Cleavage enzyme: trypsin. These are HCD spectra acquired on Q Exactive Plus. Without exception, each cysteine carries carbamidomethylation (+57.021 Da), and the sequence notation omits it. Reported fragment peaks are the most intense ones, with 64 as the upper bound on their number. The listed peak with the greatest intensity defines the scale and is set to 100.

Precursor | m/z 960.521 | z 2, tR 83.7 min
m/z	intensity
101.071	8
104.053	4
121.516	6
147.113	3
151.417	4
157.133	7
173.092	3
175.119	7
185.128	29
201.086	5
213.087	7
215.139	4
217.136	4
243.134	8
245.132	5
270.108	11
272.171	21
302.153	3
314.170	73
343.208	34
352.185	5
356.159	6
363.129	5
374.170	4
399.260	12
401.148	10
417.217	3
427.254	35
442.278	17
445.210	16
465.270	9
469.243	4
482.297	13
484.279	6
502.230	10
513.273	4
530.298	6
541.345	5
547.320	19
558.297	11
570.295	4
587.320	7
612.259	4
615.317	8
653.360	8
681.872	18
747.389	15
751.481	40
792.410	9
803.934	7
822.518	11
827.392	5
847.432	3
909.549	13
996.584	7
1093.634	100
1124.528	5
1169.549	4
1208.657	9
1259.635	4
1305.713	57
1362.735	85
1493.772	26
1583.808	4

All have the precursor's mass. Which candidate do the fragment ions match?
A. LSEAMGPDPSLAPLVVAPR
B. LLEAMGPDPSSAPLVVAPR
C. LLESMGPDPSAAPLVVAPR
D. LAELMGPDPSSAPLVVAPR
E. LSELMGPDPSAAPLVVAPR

Which one? D, LAELMGPDPSSAPLVVAPR. Matching the b and y ions to the spectrum gives 8 for A, 24 for B, 9 for C, 26 for D and 8 for E.

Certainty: 99%
Annotation:
y11	1093.63
y14	1362.74
b3	314.17
y13	1305.71
y7	751.48
b4	427.25
y3	343.21
b2	185.13
y15	1493.77
y2	272.17
y11²⁺	547.32
y14²⁺	681.87
y4	442.28
int. AELM	445.21
y15²⁺	747.39
y9	909.55
a4	399.26
y8	822.52
int. GPD	270.11
b5	558.30
int. MGPD	401.15
y12	1208.66
y13²⁺	653.36
int. EL	243.13
b6	615.32
a2	157.13
int. PD	213.09
y1	175.12
a6	587.32
y16²⁺	803.93
y10	996.58
a5	530.30
int. LM	245.13
int. AE	201.09
y5	541.35
b8	827.39
b12	1169.55
int. EL-CO	215.14
imm. M	104.05
int. LM-CO	217.14
int. LMG	302.15
int. AE-CO	173.09